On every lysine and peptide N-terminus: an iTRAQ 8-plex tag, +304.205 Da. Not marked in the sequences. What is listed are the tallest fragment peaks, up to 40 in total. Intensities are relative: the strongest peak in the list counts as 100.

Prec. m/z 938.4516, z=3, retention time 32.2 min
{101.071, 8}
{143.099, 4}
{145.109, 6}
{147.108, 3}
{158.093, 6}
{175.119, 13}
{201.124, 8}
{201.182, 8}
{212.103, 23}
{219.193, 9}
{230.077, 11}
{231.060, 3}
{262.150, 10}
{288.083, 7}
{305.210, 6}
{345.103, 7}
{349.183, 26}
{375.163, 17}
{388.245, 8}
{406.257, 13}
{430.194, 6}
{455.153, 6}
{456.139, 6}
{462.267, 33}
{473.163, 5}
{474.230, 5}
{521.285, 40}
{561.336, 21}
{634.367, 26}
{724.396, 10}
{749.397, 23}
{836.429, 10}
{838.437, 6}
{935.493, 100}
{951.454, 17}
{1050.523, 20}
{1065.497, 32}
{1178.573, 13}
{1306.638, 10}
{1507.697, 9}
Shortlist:
- TDLN[Deamidated]SDNLQGGDDLDPNYVLSSR	confident, 99%
PTMs: deamidation on N4; Formula: C110[13C]7H185N32[15N]O47; Mass error: +0.8 ppm; Share of listed intensity explained: 91%; Backbone bonds with an ion: 18 of 22; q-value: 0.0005; Order taken from the database: G10-L14
What each peak is: 175.119 -> y1; 262.150 -> y2; 349.183 -> y3; 462.267 -> y4; 561.336 -> y5; 724.396 -> y6; 838.437 -> y7; 935.493 -> y8; 1050.523 -> y9; 1507.697 -> y14; 406.257 -> b1; 521.285 -> b2; 634.367 -> b3; 749.397 -> b4; 836.429 -> b5; 951.454 -> b6; 1065.497 -> b7; 1178.573 -> b8; 1306.638 -> b9; 158.093 -> y1-NH3; 201.124 -> internal LS; 212.103 -> internal PN; 230.077 -> internal DN; 231.060 -> internal DD; 288.083 -> internal GDD; 345.103 -> internal GGDD; 375.163 -> internal PNY; 430.194 -> internal SDNL; 474.230 -> internal PNYV; 101.071 -> imm. Q; 305.210 -> intact tag

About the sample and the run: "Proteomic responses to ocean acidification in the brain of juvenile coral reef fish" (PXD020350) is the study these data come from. Source organism: Acanthochromis polyacanthus. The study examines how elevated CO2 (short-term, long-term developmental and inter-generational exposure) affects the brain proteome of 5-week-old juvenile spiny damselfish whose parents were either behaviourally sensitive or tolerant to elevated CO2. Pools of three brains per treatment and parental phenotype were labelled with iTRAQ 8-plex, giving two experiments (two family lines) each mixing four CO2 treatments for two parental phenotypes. Sample conditions: material: whole brain; time: juvenile, 5 weeks old; extract: protein, tryptic peptides, SCX fractionated; mixed channels: control and elevated CO2 (short-term, long-term, inter-generational) for sensitive and tolerant parental phenotypes. Cleaved with trypsin. For these measurements the instrument was Q Exactive HF.